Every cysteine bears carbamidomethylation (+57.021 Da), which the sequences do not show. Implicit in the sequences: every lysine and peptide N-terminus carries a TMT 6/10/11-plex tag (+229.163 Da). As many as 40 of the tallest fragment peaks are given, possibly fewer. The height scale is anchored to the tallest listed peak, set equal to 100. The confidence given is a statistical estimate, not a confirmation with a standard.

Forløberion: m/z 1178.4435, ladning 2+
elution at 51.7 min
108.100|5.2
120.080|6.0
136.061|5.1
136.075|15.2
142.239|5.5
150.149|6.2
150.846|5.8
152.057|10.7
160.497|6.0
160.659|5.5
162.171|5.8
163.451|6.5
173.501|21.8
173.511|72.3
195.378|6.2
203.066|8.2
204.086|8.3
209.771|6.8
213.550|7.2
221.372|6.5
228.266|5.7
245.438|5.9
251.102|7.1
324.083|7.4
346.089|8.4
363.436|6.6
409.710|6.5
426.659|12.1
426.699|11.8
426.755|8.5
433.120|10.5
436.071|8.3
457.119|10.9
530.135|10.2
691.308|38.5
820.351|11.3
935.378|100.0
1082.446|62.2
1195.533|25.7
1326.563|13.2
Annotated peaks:
- 691.308: b5
- 820.351: b6
- 935.378: b7
- 1082.446: b8
- 1195.533: b9
- 1326.563: b10
- 203.066: internal-SD
- 346.089: internal-DDD
- 433.120: internal-DDDS
- 120.080: immonium F
- 136.075: immonium Y
Match: DSGSDEDFLMEDDDDSDYG - moderate, 80%
Precursor neutral mass: 2354.872 Da

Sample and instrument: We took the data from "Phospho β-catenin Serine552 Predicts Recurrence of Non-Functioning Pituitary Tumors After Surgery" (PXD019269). organism=Homo sapiens. Sample details: material: pituitary tumour tissue; clinical group: non-functioning pituitary tumour; extract: TiO2 phosphopeptide enrichment; tmt channels: non-invasive/non-recurrent (126), invasive (127, 129), recurrent (130); fraction: bRPLC fraction 6. Proteolytic enzyme: trypsin. The instrument was LTQ Orbitrap, and the fragmentation method was HCD.